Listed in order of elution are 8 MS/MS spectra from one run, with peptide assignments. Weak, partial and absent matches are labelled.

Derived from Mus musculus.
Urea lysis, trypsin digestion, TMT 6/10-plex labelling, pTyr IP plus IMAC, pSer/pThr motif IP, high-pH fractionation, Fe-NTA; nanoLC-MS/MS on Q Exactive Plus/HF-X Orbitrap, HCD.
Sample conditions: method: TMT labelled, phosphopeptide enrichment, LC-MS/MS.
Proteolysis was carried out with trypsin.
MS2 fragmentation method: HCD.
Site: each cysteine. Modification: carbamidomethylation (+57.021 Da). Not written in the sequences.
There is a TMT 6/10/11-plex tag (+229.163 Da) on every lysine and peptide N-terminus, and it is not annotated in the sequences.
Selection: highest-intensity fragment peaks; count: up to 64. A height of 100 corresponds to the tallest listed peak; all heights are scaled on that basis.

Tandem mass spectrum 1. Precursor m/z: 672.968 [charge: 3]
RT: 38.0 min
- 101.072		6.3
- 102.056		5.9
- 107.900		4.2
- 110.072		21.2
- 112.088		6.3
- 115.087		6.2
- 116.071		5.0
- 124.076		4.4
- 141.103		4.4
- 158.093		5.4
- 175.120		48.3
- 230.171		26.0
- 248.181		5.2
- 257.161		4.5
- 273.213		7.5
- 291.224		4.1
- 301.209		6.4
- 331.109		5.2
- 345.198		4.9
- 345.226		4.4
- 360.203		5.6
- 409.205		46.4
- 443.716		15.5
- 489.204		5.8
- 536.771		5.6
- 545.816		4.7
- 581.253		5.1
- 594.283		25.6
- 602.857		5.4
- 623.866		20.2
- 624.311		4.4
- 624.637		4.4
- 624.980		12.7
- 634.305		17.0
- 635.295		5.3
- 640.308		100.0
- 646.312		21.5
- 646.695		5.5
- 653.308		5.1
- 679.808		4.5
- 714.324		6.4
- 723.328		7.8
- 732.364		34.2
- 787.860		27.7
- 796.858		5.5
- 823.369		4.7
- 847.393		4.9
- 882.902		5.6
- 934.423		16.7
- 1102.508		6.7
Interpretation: DSGRGDS[+79.9663]VSDNGSEAVR
ID confidence: high, 98%
Assigned peaks: 102.056 is imm. E; 112.088 is imm. R-NH3; 158.093 is y1-NH3; 175.120 is y1; 230.171 is intact tag; 257.161 is y2-NH3; 345.198 is b1; 345.226 is y3; 409.205 is b6(2+); 443.716 is b7-H3PO4(2+); 536.771 is b9-H3PO4(2+); 594.283 is b10-H3PO4(2+); 640.308 is parent-H3PO4(3+); 679.808 is b12-H3PO4(2+); 723.328 is b13-H3PO4(2+); 732.364 is y7; 823.369 is b15-H3PO4(2+); 847.393 is y8; 934.423 is y9; 1102.508 is y11-H3PO4

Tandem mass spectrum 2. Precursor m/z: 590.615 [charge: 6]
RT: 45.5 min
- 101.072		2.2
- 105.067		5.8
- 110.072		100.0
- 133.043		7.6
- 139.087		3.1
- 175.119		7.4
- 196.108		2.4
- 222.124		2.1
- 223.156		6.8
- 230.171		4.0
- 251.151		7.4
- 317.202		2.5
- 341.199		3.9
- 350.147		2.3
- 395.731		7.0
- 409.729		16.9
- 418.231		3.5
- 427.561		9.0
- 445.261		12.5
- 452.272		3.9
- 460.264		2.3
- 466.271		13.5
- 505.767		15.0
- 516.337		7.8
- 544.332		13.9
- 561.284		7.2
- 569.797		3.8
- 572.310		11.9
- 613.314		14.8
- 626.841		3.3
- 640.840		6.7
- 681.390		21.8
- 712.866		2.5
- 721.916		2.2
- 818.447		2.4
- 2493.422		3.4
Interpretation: SQVHHLPDHVNGHCTS[+79.9663]PTSQSCSSGKR
ID confidence: low, 50%
Could also be: SQVHHLPDHVNGHCTSPT[+79.9663]SQSCSSGKR (very low, 15%); SQVHHLPDHVNGHCT[+79.9663]SPTSQSCSSGKR (very low, 10%); SQVHHLPDHVNGHCTSPTS[+79.9663]QSCSSGKR (very low, 5%)
Assigned peaks (first sequence): 101.072 is imm. Q; 110.072 is imm. H; 133.043 is imm. C(cam); 175.119 is y1; 223.156 is int(HL-CO); 230.171 is intact tag; 251.151 is int(HL); 317.202 is b1; 341.199 is b4(2+); 350.147 is int(PDH); 409.729 is b5(2+); 427.561 is b9(3+); 445.261 is b2; 466.271 is b6(2+); 505.767 is y7(2+); 516.337 is a3; 544.332 is b3; 561.284 is y8-NH3(2+); 569.797 is y8(2+); 572.310 is b8(2+); 613.314 is y9(2+); 640.840 is b9(2+); 681.390 is b4; 818.447 is b5

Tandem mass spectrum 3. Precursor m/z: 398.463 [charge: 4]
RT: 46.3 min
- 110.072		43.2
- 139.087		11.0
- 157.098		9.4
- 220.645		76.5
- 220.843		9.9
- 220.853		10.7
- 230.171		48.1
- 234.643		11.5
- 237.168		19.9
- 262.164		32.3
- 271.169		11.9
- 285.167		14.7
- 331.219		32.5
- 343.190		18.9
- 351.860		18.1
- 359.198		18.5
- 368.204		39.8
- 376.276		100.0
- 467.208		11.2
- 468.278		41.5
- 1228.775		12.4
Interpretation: THTPS[+79.9663]PTSPK
ID confidence: medium, 80%
Could also be: THTPSPTS[+79.9663]PK (very low, 10%); THT[+79.9663]PSPTSPK (very low, 5%)
Assigned peaks (first sequence): 110.072 is imm. H; 230.171 is intact tag; 234.643 is b2(2+); 237.168 is y2(2+); 285.167 is b3(2+); 331.219 is b1; 368.204 is b5-H3PO4(2+); 376.276 is y1; 468.278 is b2

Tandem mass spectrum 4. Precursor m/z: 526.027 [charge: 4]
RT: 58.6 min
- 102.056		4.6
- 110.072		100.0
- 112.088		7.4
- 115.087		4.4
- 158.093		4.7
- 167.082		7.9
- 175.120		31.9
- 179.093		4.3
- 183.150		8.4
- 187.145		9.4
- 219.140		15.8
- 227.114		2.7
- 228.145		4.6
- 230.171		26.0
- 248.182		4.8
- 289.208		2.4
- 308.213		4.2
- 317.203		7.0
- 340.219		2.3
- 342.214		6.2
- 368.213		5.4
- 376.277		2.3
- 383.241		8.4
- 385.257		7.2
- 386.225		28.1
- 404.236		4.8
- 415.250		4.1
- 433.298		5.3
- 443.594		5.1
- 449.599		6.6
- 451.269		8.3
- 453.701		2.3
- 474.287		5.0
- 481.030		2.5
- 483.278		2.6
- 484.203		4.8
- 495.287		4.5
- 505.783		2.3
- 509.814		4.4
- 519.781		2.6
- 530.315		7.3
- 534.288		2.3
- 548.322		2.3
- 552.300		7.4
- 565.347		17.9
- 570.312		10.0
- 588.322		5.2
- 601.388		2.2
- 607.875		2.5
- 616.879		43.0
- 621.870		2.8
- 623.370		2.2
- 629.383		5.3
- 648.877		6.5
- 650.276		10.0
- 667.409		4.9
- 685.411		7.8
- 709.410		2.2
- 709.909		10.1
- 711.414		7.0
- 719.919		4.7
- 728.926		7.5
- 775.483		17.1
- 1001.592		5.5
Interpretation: SS[+79.9663]PSHTISRPIPM[+15.9949]PIR
ID confidence: fairly high, 90%
Assigned peaks: 110.072 is imm. H; 112.088 is imm. R-NH3; 158.093 is y1-NH3; 175.120 is y1; 230.171 is intact tag; 289.208 is a1; 317.203 is b1; 385.257 is y3; 386.225 is b2-H3PO4; 453.701 is b6(2+); 483.278 is b3-H3PO4; 484.203 is b2; 565.347 is y5-CH4SO; 570.312 is b4-H3PO4; 616.879 is y11-CH4SO(2+); 648.877 is y11(2+); 650.276 is b4-H2O; 775.483 is y7-CH4SO

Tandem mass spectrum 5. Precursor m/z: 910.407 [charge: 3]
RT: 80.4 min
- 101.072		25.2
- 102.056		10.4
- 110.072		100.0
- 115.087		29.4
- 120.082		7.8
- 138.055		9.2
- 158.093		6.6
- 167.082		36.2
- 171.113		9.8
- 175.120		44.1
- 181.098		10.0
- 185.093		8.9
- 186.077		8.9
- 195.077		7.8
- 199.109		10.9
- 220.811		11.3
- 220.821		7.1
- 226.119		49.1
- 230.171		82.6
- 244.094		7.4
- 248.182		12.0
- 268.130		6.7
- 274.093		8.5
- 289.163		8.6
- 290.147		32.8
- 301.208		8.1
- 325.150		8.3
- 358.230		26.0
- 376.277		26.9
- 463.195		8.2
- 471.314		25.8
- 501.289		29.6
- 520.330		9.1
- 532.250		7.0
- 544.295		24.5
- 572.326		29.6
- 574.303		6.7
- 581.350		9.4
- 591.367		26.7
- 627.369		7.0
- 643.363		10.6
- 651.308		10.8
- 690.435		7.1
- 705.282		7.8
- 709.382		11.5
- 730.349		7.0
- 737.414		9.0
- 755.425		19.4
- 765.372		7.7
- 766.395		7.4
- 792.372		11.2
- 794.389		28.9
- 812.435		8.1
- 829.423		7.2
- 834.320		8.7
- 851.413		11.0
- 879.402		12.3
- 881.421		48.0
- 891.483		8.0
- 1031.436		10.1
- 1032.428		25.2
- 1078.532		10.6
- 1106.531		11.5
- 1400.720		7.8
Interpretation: QSYGESPQLLS[+79.9663]PTPTEGDQDDR
ID confidence: low, 45%
Could also be: QSYGESPQLLSPT[+79.9663]PTEGDQDDR (low, 40%)
Assigned peaks (first sequence): 101.072 is imm. Q; 102.056 is imm. E; 158.093 is y1-NH3; 175.120 is y1; 230.171 is intact tag; 290.147 is y2; 358.230 is b1; 705.282 is y6; 766.395 is a5; 794.389 is b5; 834.320 is y7; 881.421 is b6; 1032.428 is y9; 1078.532 is a8; 1106.531 is b8

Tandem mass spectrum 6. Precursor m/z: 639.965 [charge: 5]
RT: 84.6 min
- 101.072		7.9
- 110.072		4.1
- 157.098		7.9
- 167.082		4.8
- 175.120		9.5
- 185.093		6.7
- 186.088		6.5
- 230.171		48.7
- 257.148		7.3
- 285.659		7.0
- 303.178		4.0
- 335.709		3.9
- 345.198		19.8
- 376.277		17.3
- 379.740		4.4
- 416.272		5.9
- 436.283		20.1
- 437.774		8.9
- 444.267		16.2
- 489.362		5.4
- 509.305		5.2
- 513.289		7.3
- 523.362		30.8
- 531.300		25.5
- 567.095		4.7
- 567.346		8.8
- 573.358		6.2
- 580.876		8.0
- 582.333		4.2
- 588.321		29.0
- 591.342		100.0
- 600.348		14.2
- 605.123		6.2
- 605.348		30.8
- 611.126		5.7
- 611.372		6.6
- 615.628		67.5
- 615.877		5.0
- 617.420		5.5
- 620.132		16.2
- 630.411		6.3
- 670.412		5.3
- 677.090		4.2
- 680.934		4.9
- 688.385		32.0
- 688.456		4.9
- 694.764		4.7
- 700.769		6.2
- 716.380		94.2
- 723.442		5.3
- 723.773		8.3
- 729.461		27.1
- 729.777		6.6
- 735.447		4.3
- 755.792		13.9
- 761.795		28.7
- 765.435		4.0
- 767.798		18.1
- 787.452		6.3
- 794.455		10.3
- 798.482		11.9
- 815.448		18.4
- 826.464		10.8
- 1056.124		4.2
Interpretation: DVSGQVPSAGKSS[+79.9663]PTVDKAQLK
ID confidence: low, 60%
Could also be: DVSGQVPS[+79.9663]AGKSSPTVDKAQLK (very low, 25%); DVSGQVPSAGKS[+79.9663]SPTVDKAQLK (very low, 15%)
Assigned peaks (first sequence): 101.072 is imm. Q; 230.171 is intact tag; 345.198 is b1; 376.277 is y1; 416.272 is a2; 444.267 is b2; 489.362 is y2; 513.289 is b3-H2O; 523.362 is y5(2+); 531.300 is b3; 573.358 is int(SAGK); 580.876 is y6(2+); 588.321 is b4; 617.420 is y3; 630.411 is y7(2+); 670.412 is int(PSAGK); 680.934 is y8(2+); 688.385 is a5; 688.456 is y4; 716.380 is b5; 729.461 is y9(2+); 787.452 is a6; 794.455 is y16(3+); 815.448 is b6

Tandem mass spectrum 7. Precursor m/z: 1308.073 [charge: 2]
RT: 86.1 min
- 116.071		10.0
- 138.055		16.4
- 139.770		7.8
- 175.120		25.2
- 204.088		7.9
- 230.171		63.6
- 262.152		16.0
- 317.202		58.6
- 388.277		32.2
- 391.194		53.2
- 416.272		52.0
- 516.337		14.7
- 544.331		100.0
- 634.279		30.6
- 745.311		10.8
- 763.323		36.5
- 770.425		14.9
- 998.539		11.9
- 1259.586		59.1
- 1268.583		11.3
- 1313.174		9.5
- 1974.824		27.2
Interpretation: SVQPEVELS[+79.9663]GGSGSGGDEGADESR
ID confidence: very low, 35%
Could also be: SVQPEVELSGGS[+79.9663]GSGGDEGADESR (very low, 25%); SVQPEVELSGGSGS[+79.9663]GGDEGADESR (very low, 25%)
Assigned peaks (first sequence): 175.120 is y1; 230.171 is intact tag; 262.152 is y2; 317.202 is b1; 388.277 is a2; 391.194 is y3; 416.272 is b2; 516.337 is a3; 544.331 is b3; 634.279 is y6; 745.311 is y7-H2O; 763.323 is y7; 770.425 is b5; 998.539 is b7

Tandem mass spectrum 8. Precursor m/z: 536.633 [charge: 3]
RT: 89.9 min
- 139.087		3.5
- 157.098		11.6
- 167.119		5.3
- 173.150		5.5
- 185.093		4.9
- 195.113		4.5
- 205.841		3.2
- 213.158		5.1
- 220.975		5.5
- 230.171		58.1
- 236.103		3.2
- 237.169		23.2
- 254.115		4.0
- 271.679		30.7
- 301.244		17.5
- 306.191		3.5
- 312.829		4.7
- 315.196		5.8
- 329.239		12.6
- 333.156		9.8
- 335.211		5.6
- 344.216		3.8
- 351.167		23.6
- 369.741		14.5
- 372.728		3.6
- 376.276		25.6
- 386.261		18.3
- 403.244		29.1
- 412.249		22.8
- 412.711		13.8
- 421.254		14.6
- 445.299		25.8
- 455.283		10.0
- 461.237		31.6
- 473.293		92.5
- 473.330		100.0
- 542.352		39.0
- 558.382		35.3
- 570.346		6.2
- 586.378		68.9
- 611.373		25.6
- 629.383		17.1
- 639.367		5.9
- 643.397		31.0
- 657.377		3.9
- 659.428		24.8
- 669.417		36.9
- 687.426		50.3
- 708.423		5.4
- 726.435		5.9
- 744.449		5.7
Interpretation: VGSLTPPSS[+79.9663]PK
ID confidence: high, 99%
Assigned peaks: 157.098 is int(PS-CO); 167.119 is int(PP-CO); 185.093 is int(PS); 195.113 is int(PP); 230.171 is intact tag; 237.169 is y2(2+); 271.679 is y3-H3PO4(2+); 301.244 is a1; 315.196 is y4-H3PO4(2+); 329.239 is b1; 376.276 is y1; 386.261 is b2; 412.249 is y6-H3PO4(2+); 412.711 is y5(2+); 445.299 is a3; 455.283 is b3-H2O; 461.237 is y6(2+); 473.293 is b3; 473.330 is y2; 542.352 is y3-H3PO4; 558.382 is a4; 586.378 is b4; 629.383 is y4-H3PO4; 659.428 is a5; 669.417 is b5-H2O; 687.426 is b5; 726.435 is y5-H3PO4